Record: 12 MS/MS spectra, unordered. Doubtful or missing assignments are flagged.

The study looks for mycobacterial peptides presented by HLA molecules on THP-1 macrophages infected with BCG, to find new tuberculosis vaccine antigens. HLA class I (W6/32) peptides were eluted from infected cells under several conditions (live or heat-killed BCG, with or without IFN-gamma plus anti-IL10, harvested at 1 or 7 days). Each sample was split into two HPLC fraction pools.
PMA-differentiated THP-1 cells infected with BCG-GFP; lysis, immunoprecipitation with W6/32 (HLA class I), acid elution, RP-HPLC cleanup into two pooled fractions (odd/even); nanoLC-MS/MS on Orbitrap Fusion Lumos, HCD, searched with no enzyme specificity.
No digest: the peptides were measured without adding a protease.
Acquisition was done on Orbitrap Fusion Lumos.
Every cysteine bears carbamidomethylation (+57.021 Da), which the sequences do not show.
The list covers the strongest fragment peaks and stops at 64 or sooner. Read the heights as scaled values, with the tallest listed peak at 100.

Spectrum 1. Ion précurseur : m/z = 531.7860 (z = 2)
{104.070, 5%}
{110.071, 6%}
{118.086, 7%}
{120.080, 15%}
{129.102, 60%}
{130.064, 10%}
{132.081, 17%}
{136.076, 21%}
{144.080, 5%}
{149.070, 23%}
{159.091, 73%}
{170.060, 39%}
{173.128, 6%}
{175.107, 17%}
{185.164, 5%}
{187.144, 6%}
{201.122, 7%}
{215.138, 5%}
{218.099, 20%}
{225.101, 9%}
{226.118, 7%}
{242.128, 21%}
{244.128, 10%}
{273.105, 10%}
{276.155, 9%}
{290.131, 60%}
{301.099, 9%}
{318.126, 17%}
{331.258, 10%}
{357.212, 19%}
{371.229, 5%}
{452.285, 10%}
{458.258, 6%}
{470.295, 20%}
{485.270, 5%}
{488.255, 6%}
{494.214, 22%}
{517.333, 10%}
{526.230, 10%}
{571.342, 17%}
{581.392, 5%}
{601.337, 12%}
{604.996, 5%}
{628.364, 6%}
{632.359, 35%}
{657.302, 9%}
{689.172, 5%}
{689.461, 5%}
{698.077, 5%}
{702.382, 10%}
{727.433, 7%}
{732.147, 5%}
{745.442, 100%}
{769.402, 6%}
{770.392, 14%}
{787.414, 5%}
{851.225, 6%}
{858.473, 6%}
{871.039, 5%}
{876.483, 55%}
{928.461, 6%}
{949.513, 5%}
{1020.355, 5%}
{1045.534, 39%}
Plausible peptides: {"WMLDKLTGV": "99%"}
Peak assignments: y1 (118.086) | imm. W (159.091) | y2 (175.107) | internal LT-CO (187.144) | internal LT (215.138) | internal DK (244.128) | y3 (276.155) | a2 (290.131) | b2 (318.126) | internal LDK (357.212) | y4-H2O (371.229) | internal DKLT (458.258) | internal LDKL (470.295) | internal MLDK (488.255) | y5 (517.333) | y6 (632.359) | b5-NH3 (657.302) | y7-H2O (727.433) | y7 (745.442) | b6-H2O (769.402) | b6-NH3 (770.392) | b6 (787.414) | y8-H2O (858.473) | y8 (876.483) | b8-NH3 (928.461)

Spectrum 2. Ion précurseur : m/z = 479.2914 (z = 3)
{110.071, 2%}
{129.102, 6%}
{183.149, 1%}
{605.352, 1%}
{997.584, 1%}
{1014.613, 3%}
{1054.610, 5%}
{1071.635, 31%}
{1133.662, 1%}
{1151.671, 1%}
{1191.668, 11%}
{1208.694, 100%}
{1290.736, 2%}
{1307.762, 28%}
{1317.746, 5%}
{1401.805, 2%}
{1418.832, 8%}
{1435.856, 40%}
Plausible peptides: {"KVHGSLARAGKVRG": "90%"}
Peak assignments: imm. H (110.071) | b6-NH3 (605.352) | y10-NH3 (997.584) | y10 (1014.613) | y11-NH3 (1054.610) | y11 (1071.635) | y12-NH3 (1191.668) | y12 (1208.694) | y13-NH3 (1290.736) | y13 (1307.762) | parent (1435.856)

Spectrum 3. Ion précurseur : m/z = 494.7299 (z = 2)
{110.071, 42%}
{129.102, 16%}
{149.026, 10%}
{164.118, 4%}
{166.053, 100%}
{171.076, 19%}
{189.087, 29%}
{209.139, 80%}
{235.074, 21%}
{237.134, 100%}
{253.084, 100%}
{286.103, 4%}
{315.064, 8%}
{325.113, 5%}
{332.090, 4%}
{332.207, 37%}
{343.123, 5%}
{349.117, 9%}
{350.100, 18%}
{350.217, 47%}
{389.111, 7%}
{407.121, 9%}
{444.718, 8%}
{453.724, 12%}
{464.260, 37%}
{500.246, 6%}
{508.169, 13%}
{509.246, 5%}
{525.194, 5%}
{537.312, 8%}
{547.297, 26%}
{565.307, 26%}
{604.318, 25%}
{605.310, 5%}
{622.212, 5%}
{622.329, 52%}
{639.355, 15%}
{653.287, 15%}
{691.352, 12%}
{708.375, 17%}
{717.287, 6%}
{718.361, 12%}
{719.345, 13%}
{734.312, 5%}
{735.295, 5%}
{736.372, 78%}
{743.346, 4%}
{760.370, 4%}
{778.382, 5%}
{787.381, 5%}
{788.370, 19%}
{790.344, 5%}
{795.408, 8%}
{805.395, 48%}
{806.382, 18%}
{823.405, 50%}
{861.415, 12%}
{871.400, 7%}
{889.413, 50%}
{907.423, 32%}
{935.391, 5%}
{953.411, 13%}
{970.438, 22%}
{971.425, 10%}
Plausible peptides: {"HVINTGNSM[Oxidation]": "99%"}
Peak assignments: imm. H (110.071) | y1 (166.053) | y2-CH4SO (189.087) | a2 (209.139) | y2-H2O (235.074) | b2 (237.134) | y2 (253.084) | b3-H2O (332.207) | y3-H2O (349.117) | y3-NH3 (350.100) | b3 (350.217) | y4-NH3 (407.121) | b4 (464.260) | y5-NH3 (508.169) | y5 (525.194) | a5 (537.312) | b5-H2O (547.297) | b5 (565.307) | b6-H2O (604.318) | y6-NH3 (622.212) | b6 (622.329) | a7 (708.375) | b7-H2O (718.361) | b7-NH3 (719.345) | y7-H2O (734.312) | y7-NH3 (735.295) | b7 (736.372) | a8 (795.408) | b8-H2O (805.395) | b8-NH3 (806.382) | b8 (823.405)

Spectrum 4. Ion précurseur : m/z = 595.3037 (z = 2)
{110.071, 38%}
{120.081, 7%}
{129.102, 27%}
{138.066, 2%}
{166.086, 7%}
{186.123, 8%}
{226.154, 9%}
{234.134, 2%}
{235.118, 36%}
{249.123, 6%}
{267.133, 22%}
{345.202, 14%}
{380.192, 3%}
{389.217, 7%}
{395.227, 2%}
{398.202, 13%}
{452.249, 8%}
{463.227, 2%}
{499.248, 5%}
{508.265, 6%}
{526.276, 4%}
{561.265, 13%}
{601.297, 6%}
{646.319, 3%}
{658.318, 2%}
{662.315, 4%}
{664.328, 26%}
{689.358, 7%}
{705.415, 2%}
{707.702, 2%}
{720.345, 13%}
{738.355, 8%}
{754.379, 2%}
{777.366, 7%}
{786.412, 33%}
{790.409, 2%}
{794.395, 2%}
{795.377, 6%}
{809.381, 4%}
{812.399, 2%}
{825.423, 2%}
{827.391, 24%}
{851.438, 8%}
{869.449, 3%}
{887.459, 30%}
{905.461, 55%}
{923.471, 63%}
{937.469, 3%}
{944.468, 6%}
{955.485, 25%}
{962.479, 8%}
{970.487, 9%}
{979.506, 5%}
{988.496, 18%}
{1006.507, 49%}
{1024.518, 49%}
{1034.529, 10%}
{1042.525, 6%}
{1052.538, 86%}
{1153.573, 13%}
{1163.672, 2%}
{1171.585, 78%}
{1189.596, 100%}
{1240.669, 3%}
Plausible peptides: {"HPKYPDGKTF": "99%"}
Peak assignments: imm. H (110.071) | imm. F (120.081) | y1 (166.086) | internal GK (186.123) | internal PK (226.154) | b2 (235.118) | y2-H2O (249.123) | y2 (267.133) | b3-H2O (345.202) | internal PKY (389.217) | y3 (395.227) | internal PDGK (398.202) | y4 (452.249) | internal PDGKT (499.248) | b4-H2O (508.265) | b4 (526.276) | internal PKYPD (601.297) | y6-H2O (646.319) | internal PKYPDG (658.318) | y6 (664.328) | b6-H2O (720.345) | b6 (738.355) | b7-H2O (777.366) | b7 (795.377) | y7-H2O (809.381) | y7 (827.391) | b8-H2O (905.461) | b8 (923.471) | y8-H2O (937.469) | y8 (955.485) | b9-H2O (1006.507) | b9 (1024.518) | y9-H2O (1034.529) | y9 (1052.538) | parent (1189.596)

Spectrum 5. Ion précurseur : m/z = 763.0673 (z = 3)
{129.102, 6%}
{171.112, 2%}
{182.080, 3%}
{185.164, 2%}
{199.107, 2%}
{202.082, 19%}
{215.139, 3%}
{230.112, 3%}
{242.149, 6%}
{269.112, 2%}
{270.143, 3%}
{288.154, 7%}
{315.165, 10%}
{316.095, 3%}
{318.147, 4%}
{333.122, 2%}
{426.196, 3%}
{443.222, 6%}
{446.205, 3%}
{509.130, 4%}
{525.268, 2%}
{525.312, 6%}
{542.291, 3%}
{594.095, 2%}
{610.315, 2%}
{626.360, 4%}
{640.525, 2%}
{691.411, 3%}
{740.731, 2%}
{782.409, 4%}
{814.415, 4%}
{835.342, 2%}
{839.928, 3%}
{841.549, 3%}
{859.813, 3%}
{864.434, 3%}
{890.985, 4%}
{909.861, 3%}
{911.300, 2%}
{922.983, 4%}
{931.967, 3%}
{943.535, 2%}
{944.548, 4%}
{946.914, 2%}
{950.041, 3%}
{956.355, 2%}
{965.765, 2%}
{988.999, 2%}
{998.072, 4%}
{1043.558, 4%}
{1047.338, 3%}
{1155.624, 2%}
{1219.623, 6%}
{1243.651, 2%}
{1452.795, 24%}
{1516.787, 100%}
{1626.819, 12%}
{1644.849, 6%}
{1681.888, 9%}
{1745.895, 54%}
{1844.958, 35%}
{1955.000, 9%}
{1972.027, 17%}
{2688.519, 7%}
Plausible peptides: {"SNLQVTQPTVGM[Oxidation]NFKTPRGPV": "99%"}
Peak assignments: internal PT-CO (171.112) | internal PT (199.107) | b2 (202.082) | y2 (215.139) | internal TQ (230.112) | internal LQ (242.149) | b3 (315.165) | b4-NH3 (426.196) | b4 (443.222) | b5-NH3 (525.268) | y5 (525.312) | b5 (542.291) | y11++ (610.315) | y6 (626.360) | y15-NH3++ (814.415) | y17-CH4SO++ (890.985) | y17++ (922.983) | y19++ (1043.558) | y11-CH4SO (1155.624) | y11 (1219.623) | y14-CH4SO (1452.795) | y14 (1516.787) | y15 (1644.849) | y16-CH4SO (1681.888) | y16 (1745.895) | y17 (1844.958) | y18-H2O (1955.000)

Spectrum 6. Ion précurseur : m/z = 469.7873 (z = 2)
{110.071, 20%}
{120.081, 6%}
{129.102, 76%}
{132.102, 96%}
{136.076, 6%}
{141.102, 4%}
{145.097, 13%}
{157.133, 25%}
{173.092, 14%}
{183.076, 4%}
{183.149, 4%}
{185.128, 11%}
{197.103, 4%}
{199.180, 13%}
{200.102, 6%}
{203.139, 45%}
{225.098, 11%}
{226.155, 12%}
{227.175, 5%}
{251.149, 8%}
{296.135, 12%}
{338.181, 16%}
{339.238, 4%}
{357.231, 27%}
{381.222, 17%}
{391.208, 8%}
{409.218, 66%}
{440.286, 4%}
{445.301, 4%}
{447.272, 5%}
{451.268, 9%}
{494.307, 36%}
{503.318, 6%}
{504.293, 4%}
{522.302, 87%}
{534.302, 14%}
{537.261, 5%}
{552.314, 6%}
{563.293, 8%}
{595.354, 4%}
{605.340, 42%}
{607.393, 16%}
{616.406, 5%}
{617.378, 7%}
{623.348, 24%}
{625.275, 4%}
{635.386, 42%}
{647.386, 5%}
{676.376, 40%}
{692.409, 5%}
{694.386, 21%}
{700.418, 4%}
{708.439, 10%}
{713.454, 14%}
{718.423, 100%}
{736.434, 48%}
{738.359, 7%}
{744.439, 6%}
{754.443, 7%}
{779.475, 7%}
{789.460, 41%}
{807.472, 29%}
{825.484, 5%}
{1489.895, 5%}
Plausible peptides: {"LASHILTAL": "70%", "ALSHILTAL": "30%"}
Different peptides fit this precursor.
Peak assignments for the first candidate: imm. H (110.071) | y1 (132.102) | internal TA-CO (145.097) | a2 (157.133) | internal TA (173.092) | b2 (185.128) | internal SH-CO (197.103) | internal IL-CO (199.180) | y2 (203.139) | internal SH (225.098) | internal IL (227.175) | internal HI (251.149) | internal ASH (296.135) | internal SHI (338.181) | a4 (381.222) | b4-H2O (391.208) | b4 (409.218) | internal SHIL (451.268) | a5 (494.307) | b5-H2O (504.293) | b5 (522.302) | a6 (607.393) | b6-H2O (617.378) | b6 (635.386) | a7 (708.439) | b7-H2O (718.423) | b7 (736.434) | y7 (754.443) | a8 (779.475) | b8-H2O (789.460) | b8 (807.472) | y8 (825.484)

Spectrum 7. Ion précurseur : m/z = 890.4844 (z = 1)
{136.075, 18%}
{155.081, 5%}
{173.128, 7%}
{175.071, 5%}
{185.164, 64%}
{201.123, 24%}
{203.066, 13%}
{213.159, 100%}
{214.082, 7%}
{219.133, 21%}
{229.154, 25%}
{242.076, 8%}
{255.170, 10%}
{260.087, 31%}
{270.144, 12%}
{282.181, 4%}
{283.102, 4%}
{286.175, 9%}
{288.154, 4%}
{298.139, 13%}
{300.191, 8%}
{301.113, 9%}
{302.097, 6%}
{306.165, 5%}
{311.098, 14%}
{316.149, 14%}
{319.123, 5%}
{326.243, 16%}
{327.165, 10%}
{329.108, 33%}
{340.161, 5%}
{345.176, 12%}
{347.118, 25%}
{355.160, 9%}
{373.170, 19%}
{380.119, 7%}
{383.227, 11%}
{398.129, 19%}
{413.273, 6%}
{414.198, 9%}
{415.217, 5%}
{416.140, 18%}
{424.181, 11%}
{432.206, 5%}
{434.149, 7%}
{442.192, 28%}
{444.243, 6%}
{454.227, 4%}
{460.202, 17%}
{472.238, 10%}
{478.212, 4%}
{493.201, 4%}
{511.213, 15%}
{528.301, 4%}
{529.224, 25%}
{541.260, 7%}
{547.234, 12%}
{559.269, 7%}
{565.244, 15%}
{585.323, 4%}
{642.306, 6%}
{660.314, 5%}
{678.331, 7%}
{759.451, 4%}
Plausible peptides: {"LVISDGSSL": "95%"}
Peak assignments: a2 (185.164) | y2-H2O (201.123) | b2 (213.159) | y2 (219.133) | internal SDG-H2O (242.076) | internal SDG (260.087) | internal VIS-H2O (282.181) | y3-H2O (288.154) | internal ISD-H2O (298.139) | internal VIS (300.191) | y3 (306.165) | internal ISD (316.149) | b3 (326.243) | y4-H2O (345.176) | internal SDGS (347.118) | internal ISDG (373.170) | b4 (413.273) | internal VISD (415.217) | y5-H2O (460.202) | y5 (478.212) | b5 (528.301) | y6-H2O (547.234) | y6 (565.244) | b6 (585.323) | y7-H2O (660.314) | y7 (678.331)

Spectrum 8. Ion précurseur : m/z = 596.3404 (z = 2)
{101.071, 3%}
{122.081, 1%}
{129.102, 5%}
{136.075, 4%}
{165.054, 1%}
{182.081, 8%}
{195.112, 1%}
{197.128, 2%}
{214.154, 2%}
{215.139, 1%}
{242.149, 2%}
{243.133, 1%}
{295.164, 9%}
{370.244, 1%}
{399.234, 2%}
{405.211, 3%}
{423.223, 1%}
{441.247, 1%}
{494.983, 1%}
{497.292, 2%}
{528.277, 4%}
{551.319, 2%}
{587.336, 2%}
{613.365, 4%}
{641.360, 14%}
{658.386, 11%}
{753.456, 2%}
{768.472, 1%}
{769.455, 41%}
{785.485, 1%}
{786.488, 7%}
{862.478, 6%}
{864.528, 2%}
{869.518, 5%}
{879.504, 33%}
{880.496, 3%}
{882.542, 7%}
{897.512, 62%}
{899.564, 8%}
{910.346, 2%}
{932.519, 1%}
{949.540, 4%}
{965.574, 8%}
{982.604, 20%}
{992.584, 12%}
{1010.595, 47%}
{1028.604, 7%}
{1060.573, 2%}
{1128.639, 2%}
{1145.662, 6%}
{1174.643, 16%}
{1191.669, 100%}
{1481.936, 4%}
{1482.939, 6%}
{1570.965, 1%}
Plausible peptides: {"LERELKQLY": "99%"}
Peak assignments: imm. Q (101.071) | imm. Y (136.075) | y1 (182.081) | internal QL-CO (214.154) | a2 (215.139) | internal QL (242.149) | b2 (243.133) | y2 (295.164) | internal LKQ (370.244) | b3 (399.234) | y3-H2O (405.211) | y3 (423.223) | b8-NH3++ (497.292) | b4 (528.277) | y4 (551.319) | parent-H2O++ (587.336) | a5 (613.365) | b5 (641.360) | b6 (769.455) | a7 (869.518) | b7-H2O (879.504) | b7 (897.512) | y7-NH3 (932.519) | y7 (949.540) | a8 (982.604) | b8-H2O (992.584) | b8 (1010.595) | y8-H2O (1060.573) | parent (1191.669)

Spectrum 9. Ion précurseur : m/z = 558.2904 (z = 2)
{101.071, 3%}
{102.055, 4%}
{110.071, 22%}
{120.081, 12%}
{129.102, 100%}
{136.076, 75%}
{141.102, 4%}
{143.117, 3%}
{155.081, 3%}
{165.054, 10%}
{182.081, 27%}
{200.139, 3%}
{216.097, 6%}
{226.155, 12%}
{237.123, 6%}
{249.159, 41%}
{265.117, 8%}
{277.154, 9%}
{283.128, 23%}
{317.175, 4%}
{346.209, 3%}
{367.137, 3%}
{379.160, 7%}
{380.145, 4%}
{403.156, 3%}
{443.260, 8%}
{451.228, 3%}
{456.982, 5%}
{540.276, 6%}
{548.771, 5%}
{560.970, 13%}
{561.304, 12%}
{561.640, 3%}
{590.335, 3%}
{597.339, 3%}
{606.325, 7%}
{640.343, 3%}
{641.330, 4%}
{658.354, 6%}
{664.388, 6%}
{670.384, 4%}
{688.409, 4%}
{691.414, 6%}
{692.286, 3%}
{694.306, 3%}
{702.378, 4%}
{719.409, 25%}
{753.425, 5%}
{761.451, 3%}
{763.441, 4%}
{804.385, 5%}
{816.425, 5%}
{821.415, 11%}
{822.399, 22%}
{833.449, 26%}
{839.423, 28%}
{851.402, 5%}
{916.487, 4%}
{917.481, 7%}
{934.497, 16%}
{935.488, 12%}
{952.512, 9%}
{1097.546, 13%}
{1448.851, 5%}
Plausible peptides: {"YLKSNLNTY": "99%"}
Peak assignments: imm. Y (136.076) | y1 (182.081) | internal NT (216.097) | a2 (249.159) | y2-H2O (265.117) | b2 (277.154) | y2 (283.128) | y3-H2O (379.160) | y3-NH3 (380.145) | internal LKSN (443.260) | b5 (606.325) | a6 (691.414) | y6-NH3 (694.306) | b6-NH3 (702.378) | b6 (719.409) | b7-NH3 (816.425) | y7-H2O (821.415) | y7-NH3 (822.399) | b7 (833.449) | y7 (839.423) | b8-H2O (916.487) | b8 (934.497) | y8-NH3 (935.488) | y8 (952.512)

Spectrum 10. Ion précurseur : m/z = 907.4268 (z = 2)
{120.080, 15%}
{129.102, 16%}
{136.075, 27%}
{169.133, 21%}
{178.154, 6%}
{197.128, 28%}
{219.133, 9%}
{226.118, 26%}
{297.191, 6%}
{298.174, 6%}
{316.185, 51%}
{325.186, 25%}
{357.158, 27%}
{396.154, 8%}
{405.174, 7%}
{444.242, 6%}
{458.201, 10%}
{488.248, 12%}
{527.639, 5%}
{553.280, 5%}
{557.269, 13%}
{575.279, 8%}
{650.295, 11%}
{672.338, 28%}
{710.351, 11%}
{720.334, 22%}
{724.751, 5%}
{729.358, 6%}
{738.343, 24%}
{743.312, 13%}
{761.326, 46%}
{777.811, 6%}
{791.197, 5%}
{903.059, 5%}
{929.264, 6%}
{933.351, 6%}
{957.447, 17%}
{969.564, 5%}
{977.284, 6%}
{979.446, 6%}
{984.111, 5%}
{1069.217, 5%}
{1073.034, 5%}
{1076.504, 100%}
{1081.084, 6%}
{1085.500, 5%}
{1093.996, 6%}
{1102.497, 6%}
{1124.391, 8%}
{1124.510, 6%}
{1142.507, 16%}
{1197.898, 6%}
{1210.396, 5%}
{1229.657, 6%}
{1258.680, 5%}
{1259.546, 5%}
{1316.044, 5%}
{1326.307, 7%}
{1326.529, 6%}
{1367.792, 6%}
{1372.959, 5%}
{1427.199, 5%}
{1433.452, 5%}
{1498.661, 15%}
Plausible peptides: {"YSYPQVPGSYPMQPVT": "90%"}
Peak assignments: imm. Y (136.075) | internal VP-CO (169.133) | internal VP (197.128) | y2 (219.133) | internal PQ (226.118) | y3-H2O (298.174) | y3 (316.185) | internal PQV (325.186) | internal PMQ (357.158) | b3-H2O (396.154) | internal PGSY (405.174) | y4 (444.242) | internal YPQV (488.248) | internal PMQPV (553.280) | y5-H2O (557.269) | y5 (575.279) | y6 (672.338) | a6 (710.351) | b6-H2O (720.334) | b6 (738.343) | b9 (979.446) | y10 (1076.504) | b10 (1142.507) | b13 (1498.661)

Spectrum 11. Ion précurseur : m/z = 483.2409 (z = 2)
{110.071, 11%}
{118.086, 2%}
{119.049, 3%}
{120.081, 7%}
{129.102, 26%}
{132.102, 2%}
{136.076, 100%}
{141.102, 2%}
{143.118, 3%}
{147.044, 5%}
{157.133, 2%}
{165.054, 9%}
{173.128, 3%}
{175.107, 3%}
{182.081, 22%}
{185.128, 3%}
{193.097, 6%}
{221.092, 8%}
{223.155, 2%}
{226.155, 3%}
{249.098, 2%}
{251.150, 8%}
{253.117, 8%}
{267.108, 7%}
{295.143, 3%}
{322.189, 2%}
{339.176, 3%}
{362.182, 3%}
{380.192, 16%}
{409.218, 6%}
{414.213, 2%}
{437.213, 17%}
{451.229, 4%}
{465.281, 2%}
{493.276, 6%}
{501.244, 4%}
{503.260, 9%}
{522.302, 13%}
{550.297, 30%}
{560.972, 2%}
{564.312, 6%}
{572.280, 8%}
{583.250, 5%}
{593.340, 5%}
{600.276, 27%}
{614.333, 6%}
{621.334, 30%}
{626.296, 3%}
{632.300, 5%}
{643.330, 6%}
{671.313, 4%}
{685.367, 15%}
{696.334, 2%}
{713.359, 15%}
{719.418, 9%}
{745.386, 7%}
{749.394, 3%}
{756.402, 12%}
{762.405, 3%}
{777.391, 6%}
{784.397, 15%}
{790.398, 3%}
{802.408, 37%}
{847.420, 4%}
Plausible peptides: {"YGLEHLAY": "99%"}
Peak assignments: imm. H (110.071) | imm. Y (136.076) | internal LA-CO (157.133) | y1 (182.081) | internal LA (185.128) | a2 (193.097) | b2 (221.092) | internal HL-CO (223.155) | internal EH-H2O (249.098) | internal HL (251.150) | y2 (253.117) | internal EH (267.108) | internal HLA (322.189) | internal LEH-H2O (362.182) | internal LEH (380.192) | internal GLEH (437.213) | internal EHLA (451.229) | internal LEHL (493.276) | y4 (503.260) | a5 (572.280) | b5 (600.276) | y5 (632.300) | a6 (685.367) | b6 (713.359) | y6 (745.386) | a7 (756.402) | b7 (784.397) | y7 (802.408)

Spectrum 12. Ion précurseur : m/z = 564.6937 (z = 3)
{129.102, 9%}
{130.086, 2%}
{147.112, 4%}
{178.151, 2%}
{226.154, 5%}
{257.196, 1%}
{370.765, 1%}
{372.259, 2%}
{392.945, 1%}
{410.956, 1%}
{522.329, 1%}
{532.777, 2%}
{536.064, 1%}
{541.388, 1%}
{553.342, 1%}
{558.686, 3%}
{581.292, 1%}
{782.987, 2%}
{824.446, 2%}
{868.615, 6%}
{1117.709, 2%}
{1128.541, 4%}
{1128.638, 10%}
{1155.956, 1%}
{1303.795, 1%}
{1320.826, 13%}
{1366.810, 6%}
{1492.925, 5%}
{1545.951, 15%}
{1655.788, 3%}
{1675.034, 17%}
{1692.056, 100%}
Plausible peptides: {"AKKRKKKSYTTPKK": "90%"}
Peak assignments: y1-H2O (129.102) | y1-NH3 (130.086) | y1 (147.112) | y2-H2O (257.196) | b6++ (370.765) | y3 (372.259) | internal KKRK (541.388) | parent-H2O+++ (558.686) | y7 (824.446) | b7 (868.615) | y12 (1492.925) | b13 (1545.951) | parent (1692.056)